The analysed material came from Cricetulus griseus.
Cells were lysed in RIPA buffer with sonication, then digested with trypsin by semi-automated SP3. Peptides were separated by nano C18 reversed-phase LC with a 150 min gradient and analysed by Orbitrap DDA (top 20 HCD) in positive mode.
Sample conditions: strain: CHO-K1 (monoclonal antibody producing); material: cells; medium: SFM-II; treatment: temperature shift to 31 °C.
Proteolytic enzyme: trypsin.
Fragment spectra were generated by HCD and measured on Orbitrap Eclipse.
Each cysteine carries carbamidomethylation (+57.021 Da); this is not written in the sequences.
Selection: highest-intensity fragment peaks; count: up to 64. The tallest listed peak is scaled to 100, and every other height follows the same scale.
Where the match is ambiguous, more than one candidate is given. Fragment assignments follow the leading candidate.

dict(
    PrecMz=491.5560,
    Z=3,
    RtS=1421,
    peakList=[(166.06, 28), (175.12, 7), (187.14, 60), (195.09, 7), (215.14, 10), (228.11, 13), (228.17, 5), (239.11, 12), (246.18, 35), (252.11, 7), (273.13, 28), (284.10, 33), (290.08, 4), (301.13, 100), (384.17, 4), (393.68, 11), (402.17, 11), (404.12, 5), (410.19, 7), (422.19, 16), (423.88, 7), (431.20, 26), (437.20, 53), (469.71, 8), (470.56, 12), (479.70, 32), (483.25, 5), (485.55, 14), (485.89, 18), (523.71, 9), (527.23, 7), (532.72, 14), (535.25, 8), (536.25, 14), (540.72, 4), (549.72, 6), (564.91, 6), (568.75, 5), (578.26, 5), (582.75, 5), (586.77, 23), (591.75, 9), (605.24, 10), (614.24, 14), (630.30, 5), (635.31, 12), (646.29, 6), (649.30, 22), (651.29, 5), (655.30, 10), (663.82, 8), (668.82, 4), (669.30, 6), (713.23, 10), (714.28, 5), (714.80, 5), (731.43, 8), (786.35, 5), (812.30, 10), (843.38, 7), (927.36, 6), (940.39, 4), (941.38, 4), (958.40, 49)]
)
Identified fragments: 187.14 -> internal TI-CO | 195.09 -> internal GH | 215.14 -> internal TI | 228.17 -> y2-H2O | 239.11 -> internal HT | 246.18 -> y2 | 252.11 -> internal HN | 273.13 -> a2 | 290.08 -> internal CE | 301.13 -> b2 | 384.17 -> b3-H2O | 393.68 -> y6^2 | 402.17 -> b3 | 404.12 -> internal NCE | 422.19 -> y7^2 | 437.20 -> y11^3 | 469.71 -> b8^2 | 479.70 -> y8^2 | 485.55 -> precursor-H2O^3 | 485.89 -> precursor-NH3^3 | 535.25 -> y4 | 536.25 -> y9^2 | 540.72 -> b9-H2O^2 | 549.72 -> b9^2 | 578.26 -> y10-NH3^2 | 586.77 -> y10^2 | 605.24 -> b10-H2O^2 | 614.24 -> b10^2 | 630.30 -> b5 | 646.29 -> y11-H2O^2 | 649.30 -> y5 | 655.30 -> y11^2 | 669.30 -> b6-H2O | 786.35 -> y6 | 843.38 -> y7 | 940.39 -> y8-H2O | 941.38 -> y8-NH3 | 958.40 -> y8
Peptide: YHTIN(+0.98)GHNCEVK (confidence 99%)
Neutral mass: 1471.646 Da